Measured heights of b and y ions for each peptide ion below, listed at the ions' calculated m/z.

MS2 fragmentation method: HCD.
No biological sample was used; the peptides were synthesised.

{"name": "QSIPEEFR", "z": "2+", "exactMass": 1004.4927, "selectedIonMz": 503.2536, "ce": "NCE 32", "mz": [175.119,216.098,322.187,339.166,451.230,580.273,677.325,790.409,877.441], "intensity": [50,90,140,440,80,100,999,120,60], "label": ["y(1)","b(2)","y(2)","y(5)++","y(3)","y(4)","y(5)","y(6)","y(7)"]}

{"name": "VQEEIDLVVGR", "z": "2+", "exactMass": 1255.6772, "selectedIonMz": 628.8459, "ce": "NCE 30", "mz": [175.119,228.134,232.140,331.209,357.177,430.277,486.219,543.361,658.388,771.472,900.515,1029.557,1157.616], "intensity": [170,579,100,110,80,120,70,160,340,250,290,999,20], "label": ["y(1)","b(2)","y(2)","y(3)","b(3)","y(4)","b(4)","y(5)","y(6)","y(7)","y(8)","y(9)","y(10)"]}

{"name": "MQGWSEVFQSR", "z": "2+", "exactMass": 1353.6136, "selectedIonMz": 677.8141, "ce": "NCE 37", "mz": [175.119,260.106,262.151,317.128,390.210,537.278,636.346,765.389,852.421,1038.500,1095.522,1223.580], "intensity": [260,390,110,320,110,330,360,240,809,210,999,40], "label": ["y(1)","b(2)","y(2)","b(3)","y(3)","y(4)","y(5)","y(6)","y(7)","y(8)","y(9)","y(10)"]}

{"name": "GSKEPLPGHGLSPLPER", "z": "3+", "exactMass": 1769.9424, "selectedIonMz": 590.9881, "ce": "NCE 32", "mz": [175.119,273.156,306.179,401.214,402.198,452.238,480.749,503.277,531.788,537.291,580.315,580.807,611.351,612.335,636.857,685.383,685.875,698.383,749.904,766.409,811.467,813.952,868.489,1005.548,1062.569,1159.622,1160.606], "intensity": [90,100,20,110,310,40,70,250,50,40,999,569,310,110,110,380,250,270,40,40,100,20,340,30,50,150,80], "label": ["y(1)","b(3)","y(5)++","y(3)","b(4)","b(9)++","b(10)++","y(9)++","y(10)++","b(11)++","y(11)++","b(12)++","y(5)","b(6)","y(12)++","y(13)++","b(14)++","y(6)","y(14)++","b(8)","y(7)","y(15)++","y(8)","y(9)","y(10)","y(11)","b(12)"]}

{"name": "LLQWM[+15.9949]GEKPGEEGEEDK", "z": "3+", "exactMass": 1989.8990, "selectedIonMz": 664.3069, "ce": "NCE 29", "mz": [147.113,227.175,262.140,355.234,391.182,495.207,541.313,559.254,577.246,652.286,706.289,725.804,818.843,835.332,882.873,892.353,939.415,989.406,1117.501,1303.565,1450.600], "intensity": [243,351,189,216,54,243,27,162,162,486,81,486,999,27,621,81,216,648,81,108,27], "label": ["y(1)","b(2)","y(2)","b(3)","y(3)","y(9)++","b(4)","y(10)++","y(5)","y(12)++","y(6)","y(13)++","y(14)++","y(7)","y(15)++","y(8)","y(16)++","y(9)","y(10)","y(12)","y(13)"]}

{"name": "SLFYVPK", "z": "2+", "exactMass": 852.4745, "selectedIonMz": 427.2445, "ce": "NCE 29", "mz": [147.113,201.123,244.166,327.186,343.234,348.192,506.297,653.366], "intensity": [50,190,999,20,140,30,110,350], "label": ["y(1)","b(2)","y(2)","y(5)++","y(3)","b(3)","y(4)","y(5)"]}

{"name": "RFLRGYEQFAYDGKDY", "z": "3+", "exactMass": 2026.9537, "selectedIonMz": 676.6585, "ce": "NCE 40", "mz": [182.081,297.108,304.177,315.695,397.227,416.180,425.203,461.748,482.225,525.778,599.312,634.830,716.362,773.875,802.386,866.434,922.489,1050.548], "intensity": [679,160,30,40,120,90,60,819,60,999,619,609,220,819,170,70,110,80], "label": ["y(1)","y(2)","b(2)","b(5)++","b(6)++","y(7)++","y(3)","b(7)++","y(4)","b(8)++","b(9)++","b(10)++","b(11)++","b(12)++","b(13)++","b(14)++","b(7)","b(8)"]}

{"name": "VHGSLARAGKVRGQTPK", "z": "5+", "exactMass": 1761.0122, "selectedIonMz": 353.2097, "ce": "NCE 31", "mz": [122.586,147.113,237.135,244.166,294.156,305.191,324.198,343.701,345.213,347.877,359.549,361.209,381.188,393.235,399.911,411.583,423.590,425.238,457.283,461.284,473.272,485.793,489.286,490.295,494.272,506.959,509.302,521.312,530.293,538.820,599.362,709.410], "intensity": [30,410,659,999,160,20,40,110,120,30,30,20,260,450,110,20,929,120,50,380,60,220,30,140,30,20,200,230,50,20,80,30], "label": ["y(2)++","y(1)","b(2)","y(2)","b(3)","y(8)+++","y(9)+++","y(6)++","y(3)","y(10)+++","b(11)+++","b(7)++","b(4)","y(7)++","y(11)+++","b(12)+++","y(12)+++","b(9)++","y(8)++","y(13)+++","y(4)","y(9)++","b(10)++","y(14)+++","b(5)","b(15)+++","y(15)+++","y(10)++","y(5)","b(11)++","y(11)++","b(14)++"]}

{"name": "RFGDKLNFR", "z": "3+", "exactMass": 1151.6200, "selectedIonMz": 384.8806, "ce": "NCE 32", "mz": [175.119,304.177,322.187,339.208,359.206,361.198,425.233,436.230,476.225,489.761,498.767,549.314,604.320,677.409,849.458], "intensity": [270,70,260,30,100,180,10,999,809,10,20,509,340,30,10], "label": ["y(1)","b(2)","y(2)","y(5)++","b(6)++","b(3)","y(7)++","y(3)","b(4)","b(8)++","y(8)++","y(4)","b(5)","y(5)","y(7)"]}